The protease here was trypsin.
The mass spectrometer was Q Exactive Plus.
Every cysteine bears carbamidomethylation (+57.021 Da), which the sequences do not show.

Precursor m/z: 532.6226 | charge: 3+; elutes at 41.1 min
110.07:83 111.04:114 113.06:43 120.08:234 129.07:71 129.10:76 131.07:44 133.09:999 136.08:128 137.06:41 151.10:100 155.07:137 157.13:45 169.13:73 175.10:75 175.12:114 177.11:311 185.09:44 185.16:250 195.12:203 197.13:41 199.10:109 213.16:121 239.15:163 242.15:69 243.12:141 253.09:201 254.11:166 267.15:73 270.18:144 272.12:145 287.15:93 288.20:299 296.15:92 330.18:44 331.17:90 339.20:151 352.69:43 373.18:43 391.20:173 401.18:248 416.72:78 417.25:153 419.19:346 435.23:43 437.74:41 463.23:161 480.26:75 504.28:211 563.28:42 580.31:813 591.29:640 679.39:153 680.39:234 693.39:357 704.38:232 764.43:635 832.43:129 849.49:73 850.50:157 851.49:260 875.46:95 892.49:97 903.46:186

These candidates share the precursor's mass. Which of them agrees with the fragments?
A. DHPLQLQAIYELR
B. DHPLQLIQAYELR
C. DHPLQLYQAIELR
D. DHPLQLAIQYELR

A, peptide DHPLQLQAIYELR.

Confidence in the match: 0.99
Ions assigned: 110.07 imm H; 136.08 imm Y; 175.12 y1; 242.15 internal LQ; 253.09 b2; 288.20 y2; 296.15 b5 2+; 339.20 internal PLQ; 352.69 b6 2+; 416.72 b7 2+; 435.23 a4; 437.74 y7-H2O 2+; 463.23 b4; 563.28 y4-NH3; 580.31 y4; 591.29 b5; 693.39 y5; 704.38 b6; 764.43 y6; 832.43 b7; 875.46 y7-NH3; 892.49 y7; 903.46 b8